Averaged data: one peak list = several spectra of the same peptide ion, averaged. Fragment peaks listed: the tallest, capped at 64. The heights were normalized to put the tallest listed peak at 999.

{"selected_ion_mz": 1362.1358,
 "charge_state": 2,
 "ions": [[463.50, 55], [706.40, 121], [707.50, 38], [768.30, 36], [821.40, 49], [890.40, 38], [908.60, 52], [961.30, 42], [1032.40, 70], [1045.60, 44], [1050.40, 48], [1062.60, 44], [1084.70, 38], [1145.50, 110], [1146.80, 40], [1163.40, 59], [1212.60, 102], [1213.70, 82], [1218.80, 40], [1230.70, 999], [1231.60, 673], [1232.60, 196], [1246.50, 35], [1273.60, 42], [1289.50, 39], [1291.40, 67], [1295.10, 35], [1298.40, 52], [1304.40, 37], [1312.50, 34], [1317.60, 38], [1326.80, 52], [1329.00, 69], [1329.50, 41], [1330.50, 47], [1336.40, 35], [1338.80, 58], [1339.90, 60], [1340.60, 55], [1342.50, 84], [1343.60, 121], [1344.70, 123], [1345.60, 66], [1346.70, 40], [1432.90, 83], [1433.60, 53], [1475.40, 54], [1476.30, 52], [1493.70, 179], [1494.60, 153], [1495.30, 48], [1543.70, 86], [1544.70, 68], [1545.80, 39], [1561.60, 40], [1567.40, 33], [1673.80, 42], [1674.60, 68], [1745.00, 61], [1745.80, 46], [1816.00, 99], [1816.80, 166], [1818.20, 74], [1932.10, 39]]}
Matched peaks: 463.50 -> y4+ | 706.40 -> y7+ | 707.50 -> y7+ iso1 | 821.40 -> y8+ | 890.40 -> b9-H2O+ | 961.30 -> b10-H2O+ | 1032.40 -> b11-H2O+ | 1050.40 -> b11+ | 1062.60 -> y10+ | 1145.50 -> b12-H2O+ | 1163.40 -> b12+ | 1212.60 -> y12-H2O+ | 1218.80 -> y24++ | 1230.70 -> y12+ | 1231.60 -> y12+ iso1 | 1273.60 -> b13-H2O+ | 1432.90 -> y14+ | 1493.70 -> b15+ | 1494.60 -> b15+ iso1 | 1543.70 -> y15-NH3+ | 1544.70 -> y15-NH3+ iso1 | 1673.80 -> y16+ | 1745.00 -> y17+ | 1745.80 -> y17+ iso1 | 1816.00 -> y18+
Putative IDs:
1. GTEFAESADAALQSDPALQDAGDTSKK	99%
Molecular formula: C113H179N31O47
Calculated mass: 2722.2570 Da
Explained intensity: 59%
Backbone bonds with an ion: 11 of 26
Species: Rattus norvegicus
Order not shown by the fragments: G1-E3, F4-D9, S14-D15, P16-A17, L18-Q19, A21-D23, T24-K27

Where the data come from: Taxon: Rattus norvegicus. The fragments were produced by CID. Fragment tolerance: 0.5 m/z.